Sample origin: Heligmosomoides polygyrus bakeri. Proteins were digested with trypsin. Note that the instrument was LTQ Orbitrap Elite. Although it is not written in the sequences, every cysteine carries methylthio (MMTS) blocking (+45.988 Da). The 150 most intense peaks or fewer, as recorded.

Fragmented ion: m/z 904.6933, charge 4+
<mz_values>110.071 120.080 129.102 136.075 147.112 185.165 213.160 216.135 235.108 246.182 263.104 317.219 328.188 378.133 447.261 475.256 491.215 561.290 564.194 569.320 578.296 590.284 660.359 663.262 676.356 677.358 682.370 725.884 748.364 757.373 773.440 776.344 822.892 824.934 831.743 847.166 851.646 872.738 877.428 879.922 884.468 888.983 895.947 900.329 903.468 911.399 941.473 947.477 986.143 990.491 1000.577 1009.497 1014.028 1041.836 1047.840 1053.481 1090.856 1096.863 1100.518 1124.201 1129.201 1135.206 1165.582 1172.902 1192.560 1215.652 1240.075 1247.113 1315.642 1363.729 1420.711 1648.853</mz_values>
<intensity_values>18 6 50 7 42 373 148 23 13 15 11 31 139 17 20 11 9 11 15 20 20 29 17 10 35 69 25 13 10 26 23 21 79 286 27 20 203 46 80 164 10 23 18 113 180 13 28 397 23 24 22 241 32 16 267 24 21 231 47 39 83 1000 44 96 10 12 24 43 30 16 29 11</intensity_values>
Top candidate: VIDFDGEPLHYSTDYSKPTSPEHVQIVEDAVK (0.99)
Chemical formula: C162H243N39O55; Mass error: +0.7 ppm; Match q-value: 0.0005
Matched peaks: y30+++ 1135.206, y25+++ 947.477, a2 185.165, y15++ 824.934, y28+++ 1047.840, y27+++ 1009.497, y29+++ 1096.863, y31++++ 879.922, b2 213.160, b3 328.188, y31+++ 1172.902, y23+++ 877.428, y1-H2O 129.102, b29+++ 1100.518, b23+++ 872.738, y21++ 1165.582, y22++ 1247.113, y1 147.112, b30+++ 1124.201, y18+++ 676.356, y18++ 1014.028, y3 317.219, y23++ 1315.642, y25++ 1420.711, b5 590.284, y22+++ 831.743, y12++ 682.370, y26+++ 990.491, b22++ 1240.075, b26+++ 986.143, internal-SK 216.135, y16++ 888.983, y7 773.440, y9 1000.577, b7 776.344, y10++ 569.320, a4 447.261, Imm-H 110.071, y6 660.359, internal-DFD 378.133, y12 1363.729, y2 246.182, b16-H2O++ 911.399, y13++ 725.884, internal-DF-CO 235.108, y5 561.290, y15 1648.853, b4 475.256, internal-DF 263.104, y8-NH3 884.468, internal-IDFD 491.215, Imm-Y 136.075, Imm-F 120.080